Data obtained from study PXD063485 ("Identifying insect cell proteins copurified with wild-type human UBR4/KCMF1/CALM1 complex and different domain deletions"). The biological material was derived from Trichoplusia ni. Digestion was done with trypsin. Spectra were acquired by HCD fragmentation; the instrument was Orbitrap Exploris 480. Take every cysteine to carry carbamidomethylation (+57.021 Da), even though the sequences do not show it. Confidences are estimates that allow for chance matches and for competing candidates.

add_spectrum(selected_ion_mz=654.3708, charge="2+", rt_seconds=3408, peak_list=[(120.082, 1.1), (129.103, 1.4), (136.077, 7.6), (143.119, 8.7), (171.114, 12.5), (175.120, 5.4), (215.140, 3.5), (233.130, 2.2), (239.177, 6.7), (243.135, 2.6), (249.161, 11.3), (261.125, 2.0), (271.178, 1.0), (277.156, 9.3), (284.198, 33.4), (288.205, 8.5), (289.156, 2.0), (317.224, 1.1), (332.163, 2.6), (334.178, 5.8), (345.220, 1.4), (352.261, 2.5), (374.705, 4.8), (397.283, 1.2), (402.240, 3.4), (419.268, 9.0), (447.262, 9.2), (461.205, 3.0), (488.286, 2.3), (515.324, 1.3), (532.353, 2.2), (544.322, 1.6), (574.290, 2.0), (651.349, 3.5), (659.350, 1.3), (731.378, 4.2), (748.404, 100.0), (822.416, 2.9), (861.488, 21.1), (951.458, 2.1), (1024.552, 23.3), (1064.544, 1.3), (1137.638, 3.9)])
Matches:
* GLLYIPYAELR (99%)
Theoretical neutral mass: 1306.7285 Da; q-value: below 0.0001; Precursor neutral mass: 1306.727 Da; Residues whose order the peaks leave open: G1-L2, A8-E9
Assigned peaks: 136.08 is immonium Y | 143.12 is a2+ | 171.11 is b2+ | 175.12 is y1+ | 215.14 is int(EL-CO) | 233.13 is int(PY-CO) | 243.14 is int(EL) | 249.16 is int(LY-CO) | 261.13 is int(PY) | 271.18 is y2-NH3+ | 277.16 is int(LY) | 284.20 is b3+ | 288.21 is y2+ | 332.16 is int(PYA) | 374.71 is y6++ | 419.27 is a4+ | 447.26 is b4+ | 461.21 is int(PYAE) | 488.29 is y4+ | 574.29 is int(PYAEL) | 651.35 is y5+ | 731.38 is y6-NH3+ | 748.40 is y6+ | 861.49 is y7+ | 1024.55 is y8+ | 1137.64 is y9+